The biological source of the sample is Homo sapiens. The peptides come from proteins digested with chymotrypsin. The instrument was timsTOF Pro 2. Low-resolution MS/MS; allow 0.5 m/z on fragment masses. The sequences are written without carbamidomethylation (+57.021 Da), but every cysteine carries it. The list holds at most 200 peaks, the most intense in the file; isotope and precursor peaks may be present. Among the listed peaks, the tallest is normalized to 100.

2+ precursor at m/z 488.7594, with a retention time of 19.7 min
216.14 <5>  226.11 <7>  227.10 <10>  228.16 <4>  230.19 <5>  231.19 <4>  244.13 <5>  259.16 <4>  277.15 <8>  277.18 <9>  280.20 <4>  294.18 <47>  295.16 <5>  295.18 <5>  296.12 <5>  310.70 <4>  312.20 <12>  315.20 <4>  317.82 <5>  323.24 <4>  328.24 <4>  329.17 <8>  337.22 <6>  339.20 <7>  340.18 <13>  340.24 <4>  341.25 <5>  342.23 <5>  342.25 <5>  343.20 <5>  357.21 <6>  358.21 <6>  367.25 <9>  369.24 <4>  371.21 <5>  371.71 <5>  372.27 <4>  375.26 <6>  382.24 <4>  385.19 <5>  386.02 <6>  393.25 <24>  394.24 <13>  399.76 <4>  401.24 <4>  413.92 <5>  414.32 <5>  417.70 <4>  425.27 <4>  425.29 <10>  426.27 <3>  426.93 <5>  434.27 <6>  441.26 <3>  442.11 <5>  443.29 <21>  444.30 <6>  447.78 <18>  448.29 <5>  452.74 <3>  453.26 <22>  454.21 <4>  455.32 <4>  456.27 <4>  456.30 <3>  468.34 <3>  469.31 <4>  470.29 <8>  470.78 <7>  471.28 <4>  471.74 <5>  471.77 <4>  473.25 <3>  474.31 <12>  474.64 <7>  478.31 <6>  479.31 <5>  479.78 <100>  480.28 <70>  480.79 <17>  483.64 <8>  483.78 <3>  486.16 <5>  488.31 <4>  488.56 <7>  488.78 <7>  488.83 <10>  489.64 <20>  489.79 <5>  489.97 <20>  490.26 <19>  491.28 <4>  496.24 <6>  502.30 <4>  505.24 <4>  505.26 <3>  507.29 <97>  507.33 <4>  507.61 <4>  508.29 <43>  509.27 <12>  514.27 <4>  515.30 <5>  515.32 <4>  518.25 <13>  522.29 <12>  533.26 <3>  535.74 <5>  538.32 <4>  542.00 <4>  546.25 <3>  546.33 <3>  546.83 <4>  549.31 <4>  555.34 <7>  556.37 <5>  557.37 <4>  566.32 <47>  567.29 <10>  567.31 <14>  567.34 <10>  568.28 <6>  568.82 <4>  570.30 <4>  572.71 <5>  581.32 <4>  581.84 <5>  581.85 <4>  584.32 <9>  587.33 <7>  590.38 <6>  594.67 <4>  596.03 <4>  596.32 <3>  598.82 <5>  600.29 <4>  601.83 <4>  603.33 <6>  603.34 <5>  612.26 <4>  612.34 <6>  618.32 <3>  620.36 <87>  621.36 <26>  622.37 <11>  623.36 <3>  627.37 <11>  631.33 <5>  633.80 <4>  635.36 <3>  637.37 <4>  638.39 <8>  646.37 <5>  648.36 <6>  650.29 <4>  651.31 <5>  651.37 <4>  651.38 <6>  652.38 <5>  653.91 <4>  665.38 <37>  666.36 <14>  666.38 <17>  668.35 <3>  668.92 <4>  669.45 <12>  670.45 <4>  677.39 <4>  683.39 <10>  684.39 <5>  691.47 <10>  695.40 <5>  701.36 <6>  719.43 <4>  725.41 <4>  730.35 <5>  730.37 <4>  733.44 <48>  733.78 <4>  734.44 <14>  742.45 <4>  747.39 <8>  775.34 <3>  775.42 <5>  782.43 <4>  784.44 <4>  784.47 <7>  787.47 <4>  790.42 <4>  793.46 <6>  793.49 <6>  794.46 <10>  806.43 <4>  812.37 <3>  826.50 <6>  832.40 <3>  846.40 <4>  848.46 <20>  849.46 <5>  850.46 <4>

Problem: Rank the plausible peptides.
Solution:
1. QDLLNVKM[Oxidation] - 99%

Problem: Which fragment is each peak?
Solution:
216.14	a_2
226.11	b_2-H2O
227.10	b_2-NH3
244.13	b_2
277.18	y_2-NH3
294.18	y_2
339.20	b_3-H2O
340.18	b_3-NH3
357.21	b_3
367.25	y_6++
393.25	y_3
453.26	b_4-NH3
454.21	b_4-NH3 M+1
470.29	b_4
479.78	precursor-H2O++
507.29	y_4
566.32	b_5-H2O
584.32	b_5
620.36	y_5
621.36	y_5 M+1
665.38	b_6-H2O
683.39	b_6
684.39	b_6 M+1
733.44	y_6
794.46	b_7-NH3
848.46	y_7
849.46	y_7 M+1